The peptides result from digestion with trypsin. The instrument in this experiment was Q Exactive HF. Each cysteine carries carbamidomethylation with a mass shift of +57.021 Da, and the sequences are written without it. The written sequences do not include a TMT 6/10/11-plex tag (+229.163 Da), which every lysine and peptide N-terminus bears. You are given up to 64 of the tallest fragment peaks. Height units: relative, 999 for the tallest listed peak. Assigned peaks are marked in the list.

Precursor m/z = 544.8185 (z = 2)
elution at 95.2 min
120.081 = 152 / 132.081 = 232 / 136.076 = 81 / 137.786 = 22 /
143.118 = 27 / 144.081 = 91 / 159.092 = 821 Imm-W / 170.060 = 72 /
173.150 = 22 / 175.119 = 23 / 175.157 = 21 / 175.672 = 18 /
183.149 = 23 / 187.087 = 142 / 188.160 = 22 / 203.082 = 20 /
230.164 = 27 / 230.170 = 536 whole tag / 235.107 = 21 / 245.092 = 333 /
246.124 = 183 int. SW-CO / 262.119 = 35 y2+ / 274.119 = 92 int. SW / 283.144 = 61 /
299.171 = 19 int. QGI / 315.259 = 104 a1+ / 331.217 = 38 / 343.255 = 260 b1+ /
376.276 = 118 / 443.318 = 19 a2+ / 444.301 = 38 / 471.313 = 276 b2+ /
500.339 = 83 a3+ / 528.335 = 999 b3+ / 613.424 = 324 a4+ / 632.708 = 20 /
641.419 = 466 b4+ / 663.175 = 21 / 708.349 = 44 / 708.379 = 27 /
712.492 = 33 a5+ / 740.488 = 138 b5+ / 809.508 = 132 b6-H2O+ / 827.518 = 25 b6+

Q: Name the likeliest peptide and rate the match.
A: LQGIVSWG
ID confidence: 85%
Alternative assignments: LQGLVSWG (5%); IQGIVSWG (5%)
The I/L forms fit the peaks equally well.

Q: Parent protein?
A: Anionic trypsin-2 (Prss2, P07146), residues 210 to 217; the same sequence is also encoded elsewhere (other genes: 21).

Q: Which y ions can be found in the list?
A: y2.

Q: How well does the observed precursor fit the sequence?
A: Calculation gives m/z 544.8187, hence an error of -0.4 ppm.

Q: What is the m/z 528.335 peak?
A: m/z 528.335: b3+, the first 3 residues (LQG), charge 1+.